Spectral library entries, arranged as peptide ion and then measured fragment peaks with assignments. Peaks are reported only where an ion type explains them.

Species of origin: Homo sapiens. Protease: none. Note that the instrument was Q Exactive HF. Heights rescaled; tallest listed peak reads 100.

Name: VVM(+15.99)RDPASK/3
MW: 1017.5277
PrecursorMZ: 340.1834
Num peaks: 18
72.081 100 imm. V
84.081 27 imm. K-NH3
129.102 18 y1-H2O
130.086 8 y1-NH3
147.113 14 y1
171.149 27 a2
199.144 3 b2
216.134 7 y2-H2O
234.145 17 y2
305.182 3 y3
337.186 6 y6^2
402.234 45 y4
419.169 19 internal M(+15.99)RD
518.238 24 internal VM(+15.99)RD
756.399 23 y7-CH4SO
820.394 23 y7
855.465 52 y8-CH4SO
919.464 26 y8
Est. probability: 0.99